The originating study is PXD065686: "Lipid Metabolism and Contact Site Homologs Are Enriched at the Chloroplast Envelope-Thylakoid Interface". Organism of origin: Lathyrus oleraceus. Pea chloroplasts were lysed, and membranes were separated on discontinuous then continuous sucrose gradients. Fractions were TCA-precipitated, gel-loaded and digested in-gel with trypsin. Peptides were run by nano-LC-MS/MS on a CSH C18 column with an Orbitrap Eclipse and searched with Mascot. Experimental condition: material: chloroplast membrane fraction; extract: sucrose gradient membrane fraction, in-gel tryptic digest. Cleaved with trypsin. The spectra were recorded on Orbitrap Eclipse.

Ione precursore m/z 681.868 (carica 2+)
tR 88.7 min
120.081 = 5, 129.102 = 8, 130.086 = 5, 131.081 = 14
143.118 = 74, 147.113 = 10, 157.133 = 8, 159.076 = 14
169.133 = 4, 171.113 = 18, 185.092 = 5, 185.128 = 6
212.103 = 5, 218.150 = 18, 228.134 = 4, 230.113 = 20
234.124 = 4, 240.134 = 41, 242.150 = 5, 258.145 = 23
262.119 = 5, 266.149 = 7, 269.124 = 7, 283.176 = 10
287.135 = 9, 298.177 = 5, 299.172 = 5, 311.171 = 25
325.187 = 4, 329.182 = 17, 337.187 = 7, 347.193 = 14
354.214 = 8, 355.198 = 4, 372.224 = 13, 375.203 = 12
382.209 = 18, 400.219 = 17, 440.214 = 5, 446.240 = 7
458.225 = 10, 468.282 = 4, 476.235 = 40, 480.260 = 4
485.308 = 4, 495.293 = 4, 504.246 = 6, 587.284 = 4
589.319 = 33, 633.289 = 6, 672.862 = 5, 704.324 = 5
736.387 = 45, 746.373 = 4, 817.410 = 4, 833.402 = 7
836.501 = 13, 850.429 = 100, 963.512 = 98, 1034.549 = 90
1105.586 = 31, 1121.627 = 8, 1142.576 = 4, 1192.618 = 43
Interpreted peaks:
147.113	y1 +K
218.150	y2 +A
347.193	y3 +E
476.235	y4 +E
589.319	y5 +I
736.387	y6 +F
850.429	y7 +N
963.512	y8 +L
1034.549	y9 +A
1105.586	y10 +A
1192.618	y11 +S
171.113	b2 +GL
258.145	b3 +S
329.182	b4 +A
400.219	b5 +A
129.102	y1-18
130.086	y1-17
458.225	y4-18
833.402	y7-17
240.134	b3-18
311.171	b4-18
382.209	b5-18
495.293	b6-18
143.118	a2
372.224	a5
672.862	precursor-18(2+)
131.081	internal SA-28
157.133	internal AL-28
159.076	internal SA
185.128	internal AL
212.103	internal SAA-18
228.134	internal LN
230.113	internal SAA
234.124	internal NF-28
262.119	internal NF
299.172	internal ALN
375.203	internal LNF
446.240	internal ALNF
504.246	internal NFIE
120.081	imm F
Top candidate: GLSAALNFIEEAK
How sure: 0.99
Competing matches: n/a
Mods: none | Source protein: Thylakoid lumenal 29 kDa protein (KIW84_022219, A0A9D4YA34) | Protein positions: 157-169 | Protein's organism: Pisum sativum | Measured neutral mass: 1361.721 Da | Residues the ladder does not order: G1-L2